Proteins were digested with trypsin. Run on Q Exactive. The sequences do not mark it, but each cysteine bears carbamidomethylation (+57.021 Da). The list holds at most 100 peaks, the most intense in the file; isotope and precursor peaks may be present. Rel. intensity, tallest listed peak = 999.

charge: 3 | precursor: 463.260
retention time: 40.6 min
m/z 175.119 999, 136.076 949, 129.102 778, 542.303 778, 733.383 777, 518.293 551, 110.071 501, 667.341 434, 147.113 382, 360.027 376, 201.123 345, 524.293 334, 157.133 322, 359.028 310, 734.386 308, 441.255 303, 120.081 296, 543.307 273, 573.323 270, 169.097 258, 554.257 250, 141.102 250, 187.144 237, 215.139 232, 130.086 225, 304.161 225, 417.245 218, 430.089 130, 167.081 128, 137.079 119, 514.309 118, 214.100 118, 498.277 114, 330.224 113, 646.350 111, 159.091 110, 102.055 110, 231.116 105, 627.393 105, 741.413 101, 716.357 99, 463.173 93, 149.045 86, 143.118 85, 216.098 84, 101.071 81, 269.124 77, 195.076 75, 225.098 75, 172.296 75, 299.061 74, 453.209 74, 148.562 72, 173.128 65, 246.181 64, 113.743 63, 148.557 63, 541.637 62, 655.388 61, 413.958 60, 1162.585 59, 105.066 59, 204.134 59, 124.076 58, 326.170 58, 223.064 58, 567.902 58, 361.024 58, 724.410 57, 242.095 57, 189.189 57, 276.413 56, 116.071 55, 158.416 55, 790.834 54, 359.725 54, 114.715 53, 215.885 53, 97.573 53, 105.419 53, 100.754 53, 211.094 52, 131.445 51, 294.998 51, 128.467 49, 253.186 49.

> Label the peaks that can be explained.
175.12 -> y1 +R, 304.16 -> y2 +E, 417.25 -> y3 +I, 518.29 -> y4 +T, 646.35 -> y5 +Q, 733.38 -> y6 +S, 441.26 -> b4, 542.30 -> b5 +T, 655.39 -> b6 +L, 716.36 -> y6-NH3, 120.08 -> b2-NH3²⁺, 524.29 -> b5-H2O, 724.41 -> b7-H2O, 514.31 -> a5, 627.39 -> a6, 101.07 -> imm. Q, 102.06 -> imm. E, 543.31 -> b5+i, 734.39 -> y6+i

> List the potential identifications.
RVGQTLSQTIER (confidence 0.99)

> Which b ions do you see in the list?
b4, b5 and b6.

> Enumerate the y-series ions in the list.
y1, y2, y3, y4, y5 and y6.

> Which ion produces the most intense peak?
You are looking at y1 at m/z 175.119, which corresponds to the last residue (R), charge 1+.

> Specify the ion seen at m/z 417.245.
The annotation at m/z 417.245 is y3, which stands for the last 3 residues (IER), charge 1+.